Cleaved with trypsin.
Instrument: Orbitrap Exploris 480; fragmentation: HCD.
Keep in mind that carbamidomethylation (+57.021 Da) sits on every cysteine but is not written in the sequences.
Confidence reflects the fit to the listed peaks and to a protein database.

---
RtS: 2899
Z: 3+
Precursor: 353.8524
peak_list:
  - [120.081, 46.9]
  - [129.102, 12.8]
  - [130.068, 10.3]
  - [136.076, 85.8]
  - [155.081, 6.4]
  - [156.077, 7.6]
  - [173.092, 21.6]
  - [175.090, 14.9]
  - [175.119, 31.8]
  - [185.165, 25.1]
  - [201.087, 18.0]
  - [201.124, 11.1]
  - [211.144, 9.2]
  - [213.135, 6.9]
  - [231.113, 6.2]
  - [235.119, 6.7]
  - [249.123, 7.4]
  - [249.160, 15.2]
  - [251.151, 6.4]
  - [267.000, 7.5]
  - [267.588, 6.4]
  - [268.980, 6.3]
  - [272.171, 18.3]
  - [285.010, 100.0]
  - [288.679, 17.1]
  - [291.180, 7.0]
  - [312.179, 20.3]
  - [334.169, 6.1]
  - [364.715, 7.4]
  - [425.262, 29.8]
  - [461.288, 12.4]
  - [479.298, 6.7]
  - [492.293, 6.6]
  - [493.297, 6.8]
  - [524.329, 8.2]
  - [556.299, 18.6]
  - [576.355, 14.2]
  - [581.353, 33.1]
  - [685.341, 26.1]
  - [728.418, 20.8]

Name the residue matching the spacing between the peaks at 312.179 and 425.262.
The gap is 113.083, which matches leucine or isoleucine (L/I), residue mass 113.084.

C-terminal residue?
Arginine, R.

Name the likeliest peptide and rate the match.
MAEFGVLHR
Estimated probability: 0.99

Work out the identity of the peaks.
175.119 y1; 312.179 y2; 425.262 y3; 213.135 y3++; 524.329 y4; 581.353 y5; 291.180 y5++; 728.418 y6; 364.715 y6++; 175.090 a2; 120.081 imm F

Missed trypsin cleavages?
None.

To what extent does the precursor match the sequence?
theoretical_mz=353.8517; error=+2.1 ppm.